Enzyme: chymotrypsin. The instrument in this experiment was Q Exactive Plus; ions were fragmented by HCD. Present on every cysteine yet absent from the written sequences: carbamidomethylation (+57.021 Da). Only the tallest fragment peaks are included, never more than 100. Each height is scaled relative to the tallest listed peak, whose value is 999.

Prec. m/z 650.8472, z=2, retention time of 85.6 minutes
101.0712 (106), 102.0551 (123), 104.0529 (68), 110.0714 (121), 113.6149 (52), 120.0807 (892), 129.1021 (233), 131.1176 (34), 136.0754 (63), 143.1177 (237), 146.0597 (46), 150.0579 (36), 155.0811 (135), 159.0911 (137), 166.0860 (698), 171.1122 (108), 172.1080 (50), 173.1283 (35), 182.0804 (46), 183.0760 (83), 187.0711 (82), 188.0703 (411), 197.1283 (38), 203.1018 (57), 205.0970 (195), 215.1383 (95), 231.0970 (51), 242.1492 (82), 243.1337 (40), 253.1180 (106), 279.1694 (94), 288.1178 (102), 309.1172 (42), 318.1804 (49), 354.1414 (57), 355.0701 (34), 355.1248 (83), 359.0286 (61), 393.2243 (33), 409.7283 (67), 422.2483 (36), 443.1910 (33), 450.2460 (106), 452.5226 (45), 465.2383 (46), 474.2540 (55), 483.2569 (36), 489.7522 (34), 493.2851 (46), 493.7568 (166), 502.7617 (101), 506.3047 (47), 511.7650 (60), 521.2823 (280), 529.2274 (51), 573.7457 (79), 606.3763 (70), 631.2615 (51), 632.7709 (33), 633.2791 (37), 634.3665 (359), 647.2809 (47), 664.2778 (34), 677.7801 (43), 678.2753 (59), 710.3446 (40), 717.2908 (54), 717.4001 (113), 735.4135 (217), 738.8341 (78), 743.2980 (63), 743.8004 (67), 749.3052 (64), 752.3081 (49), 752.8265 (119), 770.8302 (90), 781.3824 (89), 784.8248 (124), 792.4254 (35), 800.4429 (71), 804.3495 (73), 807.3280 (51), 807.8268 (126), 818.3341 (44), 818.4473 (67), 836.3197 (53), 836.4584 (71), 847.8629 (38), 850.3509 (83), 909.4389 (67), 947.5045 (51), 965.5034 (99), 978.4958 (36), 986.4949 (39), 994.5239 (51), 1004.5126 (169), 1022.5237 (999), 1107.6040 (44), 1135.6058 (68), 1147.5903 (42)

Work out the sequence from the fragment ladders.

The neutral mass is 1299.680 Da for the 2+ precursor at m/z 650.8472.

y series, read from the C-terminus, beginning at water plus a proton (19.018):
y1 166.0860: +147.0682 = F
y2 279.1694: +113.0834 = L/I
y? 465.2383: +186.0689 = a gap that may be W, or A + D, or E + G (this step gives no order)
Beyond the last y ion, up to the whole peptide (MH+): 835.45 = a gap (residues unknown)

b ladder (N-terminus first), start = proton (1.007):
b2 242.1492: +241.1419 = a gap that may be L/I + Q (this step gives no order)
b4 450.2460: +208.0968 = a gap that may be A + H (this step gives no order)
b5 521.2823: +71.0363 = A
b6 634.3665: +113.0842 = L/I
b7 735.4135: +101.0470 = T
b8 836.4584: +101.0449 = T
b9 965.5034: +129.0450 = E
b10 1022.5237: +57.0203 = G
b11 1135.6058: +113.0821 = L/I
The last b ion falls 147.07 short of MH+ minus water, which corresponds to F

Combined: <gap 241.1419><gap 208.0968>ALTTEGLF. These steps give only the mass of each gap. L = Leu or Ile.

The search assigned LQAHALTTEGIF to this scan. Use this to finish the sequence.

241.1419: LQ, 241.143 by calculation
208.0968: AH, 208.096 by calculation
Peptide mass: 1299.682 Da (calculated).

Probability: 0.99
Fragment ions:
* 101.07 = immonium Q
* 102.06 = immonium E
* 110.07 = immonium H
* 120.08 = immonium F
* 143.12 = internal GI-CO
* 166.09 = y1
* 171.11 = internal GI
* 187.07 = internal EG
* 197.13 = internal LT-H2O
* 203.10 = internal TT
* 215.14 = internal LT
* 231.10 = internal TE
* 242.15 = b2
* 279.17 = y2
* 288.12 = internal TEG
* 318.18 = y3-H2O
* 393.22 = internal AHAL
* 409.73 = b8-H2O^2
* 422.25 = a4
* 450.25 = b4
* 465.24 = y4
* 474.25 = b9-H2O^2
* 483.26 = b9^2
* 493.29 = a5
* 502.76 = b10-H2O^2
* 511.77 = b10^2
* 521.28 = b5
* 634.37 = b6
* 717.40 = b7-H2O
* 735.41 = b7
* 818.45 = b8-H2O
* 836.46 = b8
* 965.50 = b9
* 994.52 = a10
* 1004.51 = b10-H2O
* 1022.52 = b10
* 1135.61 = b11